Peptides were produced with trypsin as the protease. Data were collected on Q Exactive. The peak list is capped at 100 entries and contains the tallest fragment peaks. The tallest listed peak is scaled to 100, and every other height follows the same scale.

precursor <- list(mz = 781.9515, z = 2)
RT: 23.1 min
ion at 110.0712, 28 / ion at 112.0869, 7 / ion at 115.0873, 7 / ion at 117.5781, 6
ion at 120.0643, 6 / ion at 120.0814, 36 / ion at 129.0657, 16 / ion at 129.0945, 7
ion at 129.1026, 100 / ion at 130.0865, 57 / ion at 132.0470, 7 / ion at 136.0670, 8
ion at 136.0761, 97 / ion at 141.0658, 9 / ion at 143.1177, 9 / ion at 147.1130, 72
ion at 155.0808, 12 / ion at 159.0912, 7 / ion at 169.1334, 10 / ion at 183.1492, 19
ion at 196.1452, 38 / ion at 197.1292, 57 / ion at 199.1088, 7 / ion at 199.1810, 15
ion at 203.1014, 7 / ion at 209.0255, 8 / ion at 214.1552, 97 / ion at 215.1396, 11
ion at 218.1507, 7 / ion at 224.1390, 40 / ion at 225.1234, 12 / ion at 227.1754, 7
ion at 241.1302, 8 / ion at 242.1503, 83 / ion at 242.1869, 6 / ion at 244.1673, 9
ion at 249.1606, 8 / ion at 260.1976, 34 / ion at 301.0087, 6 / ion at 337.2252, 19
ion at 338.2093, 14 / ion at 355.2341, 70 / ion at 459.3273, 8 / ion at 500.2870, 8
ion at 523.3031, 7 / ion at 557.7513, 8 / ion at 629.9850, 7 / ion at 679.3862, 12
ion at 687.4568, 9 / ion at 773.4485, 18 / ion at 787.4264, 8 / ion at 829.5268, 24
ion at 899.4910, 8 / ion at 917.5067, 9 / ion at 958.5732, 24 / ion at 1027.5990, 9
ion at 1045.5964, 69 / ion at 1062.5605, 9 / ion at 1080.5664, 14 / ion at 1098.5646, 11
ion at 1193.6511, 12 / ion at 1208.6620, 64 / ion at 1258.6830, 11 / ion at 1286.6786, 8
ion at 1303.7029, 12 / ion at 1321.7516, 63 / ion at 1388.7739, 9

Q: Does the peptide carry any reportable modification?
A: Negative.

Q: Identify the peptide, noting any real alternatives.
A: QLLYSEAARASILK (firm)

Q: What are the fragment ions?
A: 147.1130 y1, 260.1976 y2, 687.4568 y6, 829.5268 y8, 958.5732 y9, 1045.5964 y10, 523.3031 y10^2+, 1208.6620 y11, 1321.7516 y12, 242.1503 b2, 355.2341 b3, 1303.7029 b12, 129.1026 y1-18, 130.0865 y1-17, 242.1869 y2-18, 1027.5990 y10-18, 224.1390 b2-18, 225.1234 b2-17, 337.2252 b3-18, 338.2093 b3-17, 500.2870 b4-18, 1286.6786 b12-17, 214.1552 a2, 199.1810 int. LL-28, 227.1754 int. LL, 112.0869 imm(R-17), 136.0761 imm(Y)

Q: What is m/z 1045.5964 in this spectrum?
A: The identity of the m/z 1045.5964 peak is y10: the last 10 residues (SEAARASILK), charge 1+.

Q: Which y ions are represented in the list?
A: y1, y2, y6, y8, y9, y10, y11 and y12.